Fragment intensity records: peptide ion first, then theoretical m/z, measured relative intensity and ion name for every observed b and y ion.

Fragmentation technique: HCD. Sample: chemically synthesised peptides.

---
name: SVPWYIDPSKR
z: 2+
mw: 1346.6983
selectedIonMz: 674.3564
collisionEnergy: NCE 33
ions:
  175.119: 10.0  # y1
  187.108: 5.0  # b2
  439.740: 2.0  # y7++
  487.299: 84.0  # y4
  532.780: 13.0  # y8++
  581.306: 100.0  # y9++
  602.326: 18.0  # y5
  715.410: 28.0  # y6
  878.473: 70.0  # y7
  1064.552: 21.0  # y8
  1161.605: 17.0  # y9

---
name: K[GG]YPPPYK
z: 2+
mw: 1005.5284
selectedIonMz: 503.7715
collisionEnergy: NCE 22
ions:
  147.113: 2.0  # y1
  406.208: 21.0  # b2
  503.261: 4.0  # b3
  504.282: 100.0  # y4
  600.314: 1.0  # b4
  601.334: 41.0  # y5
  764.398: 1.0  # y6
  860.430: 2.0  # b6

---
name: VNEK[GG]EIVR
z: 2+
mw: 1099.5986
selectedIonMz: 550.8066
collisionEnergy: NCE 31
ions:
  175.119: 42.0  # y1
  214.119: 46.0  # b2
  274.187: 31.0  # y2
  379.730: 11.0  # y5++
  387.271: 22.0  # y3
  444.251: 22.0  # y6++
  501.272: 39.0  # y7++
  516.314: 67.0  # y4
  758.452: 69.0  # y5
  887.495: 100.0  # y6
  1001.537: 64.0  # y7

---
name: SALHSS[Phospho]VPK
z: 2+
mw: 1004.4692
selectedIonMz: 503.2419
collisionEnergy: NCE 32
ions:
  147.113: 19.0  # y1
  159.076: 24.0  # b2
  244.166: 100.0  # y2
  272.160: 6.0  # b3
  343.234: 6.0  # y3
  367.665: 19.0  # y6++
  409.219: 29.0  # b4
  424.207: 9.0  # y7++
  459.726: 3.0  # y8++
  496.251: 8.0  # b5
  597.264: 5.0  # y5
  663.250: 3.0  # b6
  734.323: 17.0  # y6
  847.407: 4.0  # y7

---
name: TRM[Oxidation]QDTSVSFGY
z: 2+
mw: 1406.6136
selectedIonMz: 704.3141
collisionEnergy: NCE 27
ions:
  182.081: 51.0  # y1
  239.103: 100.0  # y2
  258.156: 4.0  # b2
  375.166: 3.0  # b6++
  386.171: 49.0  # y3
  405.191: 3.0  # b3
  418.682: 8.0  # b7++
  468.216: 12.0  # b8++
  473.203: 25.0  # y4
  511.732: 32.0  # b9++
  533.250: 7.0  # b4
  572.271: 4.0  # y5
  585.266: 5.0  # b10++
  613.777: 18.0  # b11++
  648.277: 19.0  # b5
  659.304: 2.0  # y6
  749.325: 24.0  # b6
  836.357: 32.0  # b7
  935.425: 95.0  # b8
  1022.457: 77.0  # b9
  1169.526: 31.0  # b10
  1226.547: 18.0  # b11